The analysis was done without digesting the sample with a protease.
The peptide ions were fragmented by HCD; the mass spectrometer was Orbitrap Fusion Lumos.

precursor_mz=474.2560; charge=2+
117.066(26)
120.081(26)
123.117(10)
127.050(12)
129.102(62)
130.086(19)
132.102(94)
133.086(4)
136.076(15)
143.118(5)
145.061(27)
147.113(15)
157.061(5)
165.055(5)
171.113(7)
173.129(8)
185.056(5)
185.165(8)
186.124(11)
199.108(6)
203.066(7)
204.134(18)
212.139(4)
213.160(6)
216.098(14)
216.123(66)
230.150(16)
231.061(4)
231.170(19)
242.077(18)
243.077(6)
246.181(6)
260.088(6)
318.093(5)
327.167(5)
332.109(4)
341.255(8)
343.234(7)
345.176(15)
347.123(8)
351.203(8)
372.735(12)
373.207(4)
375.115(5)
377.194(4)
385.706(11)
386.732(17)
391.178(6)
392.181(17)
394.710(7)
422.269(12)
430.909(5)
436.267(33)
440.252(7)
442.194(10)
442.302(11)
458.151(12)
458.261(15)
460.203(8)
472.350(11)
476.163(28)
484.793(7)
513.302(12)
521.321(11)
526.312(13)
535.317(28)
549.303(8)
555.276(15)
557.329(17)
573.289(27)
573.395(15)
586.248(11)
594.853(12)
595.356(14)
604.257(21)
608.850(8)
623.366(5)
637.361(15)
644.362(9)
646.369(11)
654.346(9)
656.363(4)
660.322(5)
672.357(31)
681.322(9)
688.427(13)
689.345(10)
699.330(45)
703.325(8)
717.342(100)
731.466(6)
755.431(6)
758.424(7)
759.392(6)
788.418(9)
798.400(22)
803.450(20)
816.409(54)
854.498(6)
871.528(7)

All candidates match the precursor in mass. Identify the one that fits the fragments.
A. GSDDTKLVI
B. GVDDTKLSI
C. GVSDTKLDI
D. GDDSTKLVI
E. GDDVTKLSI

(A)
The b and y ions that match come to 13 for A, 2 for B, 3 for C, 9 for D and 2 for E.

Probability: 99%
Peak annotations: 117.07 [a2]; 127.05 [b2-H2O]; 132.10 [y1]; 145.06 [b2]; 213.16 [y2-H2O]; 231.17 [y2]; 242.08 [b3-H2O]; 260.09 [b3]; 318.09 [internal-SDD]; 327.17 [internal-DTK-H2O]; 332.11 [internal-DDT]; 341.26 [internal-KLV]; 343.23 [internal-TKL]; 345.18 [internal-DTK]; 375.12 [b4]; 442.30 [internal-TKLV]; 458.15 [b5-H2O]; 458.26 [internal-DTKL]; 460.20 [internal-DDTK]; 472.35 [y4]; 476.16 [b5]; 573.40 [y5]; 586.25 [b6-H2O]; 604.26 [b6]; 688.43 [y6]; 689.35 [a7]; 699.33 [b7-H2O]; 717.34 [b7]; 788.42 [a8]; 798.40 [b8-H2O]; 803.45 [y7]; 816.41 [b8]